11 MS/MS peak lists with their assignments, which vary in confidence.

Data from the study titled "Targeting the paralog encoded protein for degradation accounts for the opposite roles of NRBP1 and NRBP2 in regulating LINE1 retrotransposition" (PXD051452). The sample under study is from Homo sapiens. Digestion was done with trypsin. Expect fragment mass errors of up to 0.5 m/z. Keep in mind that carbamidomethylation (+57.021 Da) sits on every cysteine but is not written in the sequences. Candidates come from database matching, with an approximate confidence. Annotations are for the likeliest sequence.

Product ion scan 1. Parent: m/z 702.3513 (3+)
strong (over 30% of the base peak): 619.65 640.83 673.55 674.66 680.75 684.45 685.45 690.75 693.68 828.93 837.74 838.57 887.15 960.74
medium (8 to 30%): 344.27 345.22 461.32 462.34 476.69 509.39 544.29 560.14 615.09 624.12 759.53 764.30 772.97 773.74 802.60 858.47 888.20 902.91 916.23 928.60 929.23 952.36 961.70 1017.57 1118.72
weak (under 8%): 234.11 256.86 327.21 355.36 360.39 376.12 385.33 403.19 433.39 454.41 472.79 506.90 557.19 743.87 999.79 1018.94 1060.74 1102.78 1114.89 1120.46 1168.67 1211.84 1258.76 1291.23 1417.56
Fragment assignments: 344.27 is y6(2+); 802.60 is y7 +D; 1017.57 is y10 +GSA; 509.39 is y10(2+); 1118.72 is y11 +T; 624.12 is y12(2+) +Q; 673.55 is y13(2+) +V; 772.97 is y15(2+) +QA; 837.74 is y16(2+) +E; 887.15 is y17(2+) +V; 640.83 is y18(3+) +M[+15.9949]; 759.53 is b7; 858.47 is b8 +V; 544.29 is b10(2+) +QT; 1417.56 is b14; 615.09 is y12-H2O(2+); 403.19 is a4; 560.14 is b5 or y11(2+); 960.74 is y18(2+) or y9
Putative peptide: SPM[+15.9949]VEQAVQTGSADNLNAKK with an M+1 precursor (prob. 0.60); SP[+15.9949]MVEQAVQTGSADNLNAKK with an M+1 precursor (prob. 0.35)
The fragments leave the site open.
Observed mass: 2104.032 Da (M+1 peak)

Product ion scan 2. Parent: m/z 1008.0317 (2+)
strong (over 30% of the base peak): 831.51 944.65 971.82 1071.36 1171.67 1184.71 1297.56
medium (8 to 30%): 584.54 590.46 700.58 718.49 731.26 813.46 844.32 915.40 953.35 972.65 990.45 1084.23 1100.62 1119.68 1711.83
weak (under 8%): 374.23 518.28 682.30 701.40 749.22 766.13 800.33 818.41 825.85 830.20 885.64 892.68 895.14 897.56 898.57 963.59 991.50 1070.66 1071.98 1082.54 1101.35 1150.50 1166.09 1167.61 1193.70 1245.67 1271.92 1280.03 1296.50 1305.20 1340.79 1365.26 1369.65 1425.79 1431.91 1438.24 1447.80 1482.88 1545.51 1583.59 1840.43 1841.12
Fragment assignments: 590.46 is y5; 718.49 is y6 +Q; 831.51 is y7 +I; 944.65 is y8 +L; 1100.62 is y10 +GV; 1171.67 is y11 +A; 1431.91 is y13 +FI; 895.14 is y17(2+); 584.54 is b6; 731.26 is b7 +F; 844.32 is b8 +I; 915.40 is b9 +A; 1071.36 is b11 +GV; 1184.71 is b12 +L; 1297.56 is b13 +I; 1425.79 is b14 +Q; 1482.88 is b15 +G; 1711.83 is b17 +TQ; 1841.12 is b18 +E; 700.58 is y6-H2O; 813.46 is y7-H2O; 1082.54 is y10-H2O; 897.56 is b9-H2O; 1167.61 is b12-NH3
Putative peptide: [+26.0157]-SLEGGNFIAGVLIQGTQER (prob. 0.90)
Observed mass: 2014.049 Da

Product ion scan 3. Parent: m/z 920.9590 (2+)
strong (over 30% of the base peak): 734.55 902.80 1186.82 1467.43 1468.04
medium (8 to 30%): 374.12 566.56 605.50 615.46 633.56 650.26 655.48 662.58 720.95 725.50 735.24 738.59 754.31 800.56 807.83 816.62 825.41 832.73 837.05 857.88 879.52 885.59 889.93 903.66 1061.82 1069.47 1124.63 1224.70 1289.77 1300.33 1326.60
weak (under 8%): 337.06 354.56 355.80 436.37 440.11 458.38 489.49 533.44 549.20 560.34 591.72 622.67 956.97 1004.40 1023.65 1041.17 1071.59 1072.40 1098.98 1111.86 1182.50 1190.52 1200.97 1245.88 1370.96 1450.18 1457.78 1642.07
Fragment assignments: 633.56 is y5; 1071.59 is y9; 1186.82 is y10 +D; 1370.96 is y12 +AI; 1468.04 is y13 +P; 734.55 is y13(2+); 655.48 is b6; 1061.82 is b10; 615.46 is y5-H2O; 725.50 is y13-H2O(2+); 1072.40 is y9 isotope
Putative peptide: [+42.0106]-AFIPAIDSFGFETDLR (prob. 0.85)
Observed mass: 1839.903 Da

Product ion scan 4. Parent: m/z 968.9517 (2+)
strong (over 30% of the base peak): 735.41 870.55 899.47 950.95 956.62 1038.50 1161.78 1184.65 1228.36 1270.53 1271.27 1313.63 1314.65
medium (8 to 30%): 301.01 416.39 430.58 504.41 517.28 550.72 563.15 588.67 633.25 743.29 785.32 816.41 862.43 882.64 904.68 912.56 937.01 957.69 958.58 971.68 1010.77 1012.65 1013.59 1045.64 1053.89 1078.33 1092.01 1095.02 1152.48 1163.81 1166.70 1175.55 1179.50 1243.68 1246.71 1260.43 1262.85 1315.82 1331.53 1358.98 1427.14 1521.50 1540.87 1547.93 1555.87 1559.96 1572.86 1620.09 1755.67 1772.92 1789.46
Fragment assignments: 785.32 is y6; 899.47 is y7 +N; 1012.65 is y8 +I; 1184.65 is y10 +GD; 1331.53 is y11 +F; 1547.93 is y13 +DT; 1038.50 is b9; 1152.48 is b10 +N; 1572.86 is b13 +YQE; 1166.70 is y10-H2O; 1314.65 is y11-NH3; 301.01 is b2-H2O; 735.41 is b6-H2O; 1772.92 is b15-H2O; 882.64 is y15-H2O(2+) or y7-NH3; 1013.59 is y8 isotope; 1315.82 is y11-NH3 isotope
Putative peptide: [+42.0106]-IYADTFGDINYQEFAK (prob. 0.75)
Observed mass: 1935.889 Da

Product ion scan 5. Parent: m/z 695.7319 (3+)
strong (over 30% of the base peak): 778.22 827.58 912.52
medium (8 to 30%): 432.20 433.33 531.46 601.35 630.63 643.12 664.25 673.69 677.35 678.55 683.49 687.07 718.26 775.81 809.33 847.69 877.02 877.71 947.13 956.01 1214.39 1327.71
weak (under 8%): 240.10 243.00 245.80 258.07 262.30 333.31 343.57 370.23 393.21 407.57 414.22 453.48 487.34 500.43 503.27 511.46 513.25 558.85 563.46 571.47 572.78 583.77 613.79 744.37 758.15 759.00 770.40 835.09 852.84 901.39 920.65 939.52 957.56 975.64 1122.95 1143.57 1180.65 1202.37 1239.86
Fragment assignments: none
Putative peptide: not identified
Observed mass: 2084.174 Da

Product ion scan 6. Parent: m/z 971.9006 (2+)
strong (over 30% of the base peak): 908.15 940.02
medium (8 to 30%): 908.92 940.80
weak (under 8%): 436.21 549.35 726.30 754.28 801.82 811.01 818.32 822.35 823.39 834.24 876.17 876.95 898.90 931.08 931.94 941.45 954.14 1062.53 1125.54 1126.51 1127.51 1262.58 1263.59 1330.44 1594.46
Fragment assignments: 436.21 is y4; 549.35 is y5 +I; 822.35 is y8 +GSE; 1125.54 is y11 +GM[+15.9949]V; 1262.58 is y12 +H; 818.32 is b6; 823.39 is y8 isotope; 1126.51 is y11 isotope; 1263.59 is y12 isotope
Putative peptide: M[+31.9898]EMEQHGM[+15.9949]VGSEISSSR (prob. 0.20); MEM[+31.9898]EQHGM[+15.9949]VGSEISSSR (prob. 0.15)
The fragments leave the site open.
Observed mass: 1941.787 Da

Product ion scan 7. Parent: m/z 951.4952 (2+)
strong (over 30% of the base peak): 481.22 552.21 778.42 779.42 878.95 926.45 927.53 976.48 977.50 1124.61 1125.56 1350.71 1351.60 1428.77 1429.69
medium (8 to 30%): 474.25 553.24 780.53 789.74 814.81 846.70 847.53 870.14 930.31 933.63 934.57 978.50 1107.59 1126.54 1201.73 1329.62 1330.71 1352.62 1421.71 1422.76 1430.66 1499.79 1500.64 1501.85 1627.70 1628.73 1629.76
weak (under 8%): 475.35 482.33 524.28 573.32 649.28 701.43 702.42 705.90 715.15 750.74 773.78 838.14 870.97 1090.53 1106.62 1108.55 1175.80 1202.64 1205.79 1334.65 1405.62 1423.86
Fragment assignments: 474.25 is y4; 573.32 is y5 +V; 701.43 is y6 +Q; 926.45 is y8 +PQ; 1124.61 is y10 +PT; 1350.71 is y12 +PE; 1421.71 is y13 +A; 789.74 is y14(2+) +R; 846.70 is y15(2+) +N; 481.22 is b4; 552.21 is b5 +A; 649.28 is b6 +P; 778.42 is b7 +E; 976.48 is b9 +PT; 1201.73 is b11 +PQ; 1329.62 is b12 +Q; 1428.77 is b13 +V; 1499.79 is b14 +A; 1627.70 is b15 +Q; 878.95 is b16(2+) +Q; 1106.62 is y10-H2O; 1107.59 is y10-NH3; 524.28 is a5; 482.33 is b4 isotope; 779.42 is b7 isotope; 927.53 is y8 isotope; 1108.55 is y10-NH3 isotope; 1125.56 is y10 isotope; 1202.64 is b11 isotope; 1351.60 is y12 isotope; 1422.76 is y13 isotope; 1500.64 is b14 isotope; 1628.73 is b15 isotope
Putative peptide: [+26.0157]-LANRAPEPTPQQVAQQQ (prob. 0.90)
Observed mass: 1900.976 Da

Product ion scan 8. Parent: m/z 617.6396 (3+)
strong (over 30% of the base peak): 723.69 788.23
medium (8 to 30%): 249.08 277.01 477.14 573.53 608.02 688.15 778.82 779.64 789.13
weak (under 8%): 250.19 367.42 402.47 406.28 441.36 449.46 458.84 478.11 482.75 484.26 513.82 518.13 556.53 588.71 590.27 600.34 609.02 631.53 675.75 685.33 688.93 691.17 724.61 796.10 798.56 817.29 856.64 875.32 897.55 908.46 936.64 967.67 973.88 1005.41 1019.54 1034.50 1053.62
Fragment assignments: 441.36 is y3 +HER; 685.33 is y5 +ED; 798.56 is y6 +I; 897.55 is y7 +V; 1034.50 is y8 +H; 631.53 is y10(2+) +VQ; 688.15 is y11(2+) +L; 723.69 is y12(2+) +A; 788.23 is y13(2+) +E; 277.01 is b2 +[+26.0157]-SY; 406.28 is b3 +E; 477.14 is b4 +A; 590.27 is b5 +L; 817.29 is b7 +VQ; 778.82 is y13-H2O(2+); 249.08 is a2
Putative peptide: [+26.0157]-SYEALVQHVIEDHER (prob. 0.80)
Observed mass: 1849.897 Da

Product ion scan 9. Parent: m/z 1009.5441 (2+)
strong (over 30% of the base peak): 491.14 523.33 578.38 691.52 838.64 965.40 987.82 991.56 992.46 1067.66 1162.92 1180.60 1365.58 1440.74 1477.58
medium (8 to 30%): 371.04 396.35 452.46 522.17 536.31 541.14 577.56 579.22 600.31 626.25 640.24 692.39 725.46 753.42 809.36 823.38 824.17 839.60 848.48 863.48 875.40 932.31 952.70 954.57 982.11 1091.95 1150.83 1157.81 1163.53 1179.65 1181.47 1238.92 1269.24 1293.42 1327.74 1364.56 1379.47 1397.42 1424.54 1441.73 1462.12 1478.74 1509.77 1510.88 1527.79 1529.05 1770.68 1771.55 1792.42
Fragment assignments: 491.14 is y4; 578.38 is y5 +S; 691.52 is y6 +L; 838.64 is y7 +F; 1364.56 is y12; 1477.58 is y13 +I; 541.14 is b5; 725.46 is b7 +IA; 954.57 is b9 +DN; 1067.66 is b10 +I; 1180.60 is b11 +I; 1327.74 is b12 +F; 1440.74 is b13 +L; 1527.79 is b14 +S; 523.33 is b5-H2O; 823.38 is b8-NH3; 1163.53 is b11-NH3; 1509.77 is b14-H2O; 579.22 is y5 isotope; 692.39 is y6 isotope; 839.60 is y7 isotope; 1181.47 is b11 isotope; 1441.73 is b13 isotope; 1478.74 is y13 isotope
Putative peptide: [+26.0157]-QATTIIADNIIFLSDQTK (prob. 0.90)
Observed mass: 2017.074 Da

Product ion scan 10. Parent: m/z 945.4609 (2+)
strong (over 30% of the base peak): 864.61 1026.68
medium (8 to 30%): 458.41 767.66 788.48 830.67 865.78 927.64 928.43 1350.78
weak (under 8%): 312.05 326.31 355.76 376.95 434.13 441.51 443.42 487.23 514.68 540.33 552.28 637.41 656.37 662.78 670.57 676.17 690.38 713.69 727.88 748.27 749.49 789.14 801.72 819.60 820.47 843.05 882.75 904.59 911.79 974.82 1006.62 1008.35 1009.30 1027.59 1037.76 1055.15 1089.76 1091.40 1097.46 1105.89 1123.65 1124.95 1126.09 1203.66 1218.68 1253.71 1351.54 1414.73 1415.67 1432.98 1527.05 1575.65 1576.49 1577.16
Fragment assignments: 458.41 is y4; 767.66 is y7 +PPD; 864.61 is y8 +P; 1350.78 is y12; 788.48 is y14(2+) +PQ; 1026.68 is b9; 1123.65 is b10 +P; 1432.98 is b13 +PPD; 749.49 is y7-H2O; 1037.76 is y9-NH3; 819.60 is b8-NH3; 1203.66 is b11-NH3; 1415.67 is b13-NH3; 865.78 is y8 isotope; 1027.59 is b9 isotope
Putative peptide: QADPQPQAW[+3.9949]PPPDSPVR (prob. 0.40)
Observed mass: 1888.907 Da

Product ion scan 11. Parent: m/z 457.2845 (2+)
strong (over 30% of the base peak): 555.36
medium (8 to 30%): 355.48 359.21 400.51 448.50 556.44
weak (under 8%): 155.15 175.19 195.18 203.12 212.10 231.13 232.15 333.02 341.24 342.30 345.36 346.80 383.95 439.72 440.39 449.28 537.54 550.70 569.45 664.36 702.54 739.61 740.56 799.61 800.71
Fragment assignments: 175.19 is y1 +R; 345.36 is y3 +GI; 555.36 is y5 +PL; 231.13 is b2 +[+26.0157]-FG; 359.21 is b3 +K; 569.45 is b5 +PL; 739.61 is b7 +GI; 341.24 is b3-H2O; 203.12 is a2; 448.50 is prec-H2O(2+); 556.44 is y5 isotope
Putative peptide: [+26.0157]-FGKPLGIR (prob. 0.85)
Observed mass: 912.554 Da